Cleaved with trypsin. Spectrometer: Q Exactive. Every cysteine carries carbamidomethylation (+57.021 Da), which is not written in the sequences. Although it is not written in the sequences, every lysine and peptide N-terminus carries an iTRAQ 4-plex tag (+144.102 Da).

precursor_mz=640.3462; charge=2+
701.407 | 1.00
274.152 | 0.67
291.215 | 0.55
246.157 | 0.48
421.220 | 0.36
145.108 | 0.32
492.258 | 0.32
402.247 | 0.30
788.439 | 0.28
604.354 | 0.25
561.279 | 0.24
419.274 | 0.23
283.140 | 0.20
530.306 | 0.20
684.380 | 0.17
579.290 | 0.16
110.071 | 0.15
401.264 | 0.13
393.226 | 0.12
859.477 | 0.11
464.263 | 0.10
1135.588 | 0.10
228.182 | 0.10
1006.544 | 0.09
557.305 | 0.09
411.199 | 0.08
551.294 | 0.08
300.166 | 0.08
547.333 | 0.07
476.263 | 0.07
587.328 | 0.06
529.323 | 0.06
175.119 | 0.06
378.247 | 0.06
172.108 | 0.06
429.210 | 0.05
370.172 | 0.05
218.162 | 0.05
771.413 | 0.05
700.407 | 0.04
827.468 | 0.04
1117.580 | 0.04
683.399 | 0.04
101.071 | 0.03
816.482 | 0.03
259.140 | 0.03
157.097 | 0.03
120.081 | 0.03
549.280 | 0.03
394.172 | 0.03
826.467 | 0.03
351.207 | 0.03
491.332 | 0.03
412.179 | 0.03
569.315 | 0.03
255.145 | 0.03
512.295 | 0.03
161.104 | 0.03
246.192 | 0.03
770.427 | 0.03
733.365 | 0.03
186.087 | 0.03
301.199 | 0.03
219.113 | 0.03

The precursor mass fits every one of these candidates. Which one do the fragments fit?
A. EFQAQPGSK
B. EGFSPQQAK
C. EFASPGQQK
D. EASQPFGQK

C. How many b and y ions does each candidate match? 7 for A, 3 for B, 14 for C and 4 for D.

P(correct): 0.99
Peak labels:
101.071	immonium Q
120.081	immonium F
145.108	intact tag
186.087	int. GQ
219.113	int. FA
246.157	a1
274.152	b1
283.140	int. PGQ
291.215	y1
351.207	y5^2
370.172	int. SPGQ
393.226	a2
401.264	y2-H2O
402.247	y2-NH3
411.199	int. PGQQ
419.274	y2
421.220	b2
464.263	a3
492.258	b3
529.323	y3-H2O
530.306	y3-NH3
547.333	y3
551.294	a4
561.279	b4-H2O
579.290	b4
587.328	y4-NH3
604.354	y4
684.380	y5-NH3
701.407	y5
733.365	b6
770.427	y6-H2O
771.413	y6-NH3
788.439	y6
859.477	y7
1006.544	y8